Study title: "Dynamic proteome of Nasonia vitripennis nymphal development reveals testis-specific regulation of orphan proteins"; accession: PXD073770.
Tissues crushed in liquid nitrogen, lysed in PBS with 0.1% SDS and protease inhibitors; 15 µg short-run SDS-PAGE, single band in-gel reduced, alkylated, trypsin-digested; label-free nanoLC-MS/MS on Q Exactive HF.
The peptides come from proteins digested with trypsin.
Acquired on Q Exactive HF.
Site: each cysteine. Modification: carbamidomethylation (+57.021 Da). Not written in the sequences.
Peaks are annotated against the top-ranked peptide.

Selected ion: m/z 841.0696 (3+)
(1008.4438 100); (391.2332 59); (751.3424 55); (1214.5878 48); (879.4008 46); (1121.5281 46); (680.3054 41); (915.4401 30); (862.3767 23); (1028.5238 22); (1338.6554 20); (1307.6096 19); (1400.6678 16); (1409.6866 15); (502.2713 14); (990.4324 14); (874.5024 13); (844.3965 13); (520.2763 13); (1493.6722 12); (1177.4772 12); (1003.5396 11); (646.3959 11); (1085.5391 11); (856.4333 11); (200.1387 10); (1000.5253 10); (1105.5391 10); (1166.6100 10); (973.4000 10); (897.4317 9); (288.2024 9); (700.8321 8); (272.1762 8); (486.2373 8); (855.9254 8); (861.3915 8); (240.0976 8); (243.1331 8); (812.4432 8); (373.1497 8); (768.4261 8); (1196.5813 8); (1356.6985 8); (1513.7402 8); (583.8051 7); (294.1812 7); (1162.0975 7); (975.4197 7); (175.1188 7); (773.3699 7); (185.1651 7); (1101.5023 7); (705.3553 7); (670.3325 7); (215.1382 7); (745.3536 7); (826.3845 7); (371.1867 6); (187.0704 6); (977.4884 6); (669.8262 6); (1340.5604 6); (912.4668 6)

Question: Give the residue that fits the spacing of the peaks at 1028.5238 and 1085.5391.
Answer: Here the gap is 57.0153, a match for glycine (G) with its residue mass of 57.0215.

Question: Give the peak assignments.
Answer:
ion	m/z
int(EG)	187.07
int(LE-CO)	215.14
int(LE)	243.13
y2	294.18
int(GEW)	373.15
y3	391.23
int(LGEW)	486.24
y4	520.28
y5	680.31
b13(2+)	700.83
y6	751.34
b7	773.37
b8-H2O	826.38
b8	844.40
y7-H2O	861.39
y7-NH3	862.38
y7	879.40
b9-H2O	897.43
b9	915.44
y8-H2O	990.43
y8	1008.44
b10	1028.52
b11	1085.54
y9	1121.53
b12-H2O	1196.58
b12	1214.59
y10	1307.61
b13	1400.67
y12	1493.67
b14	1513.74

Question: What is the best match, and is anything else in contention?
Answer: LKEDEGTAALGEWLEQACEPFK
Match confidence: secure
Also possible: none
Likely co-fragmented peptide: AKLEQELSTLAGDYEEVTKELR (3+, m/z 841.44): y1 175.12, b2 200.14, y2 288.20, y7 874.50, b9 1000.53, y8 1003.54, y9 1166.61, y11 1338.66, b13 1356.70, y12 1409.69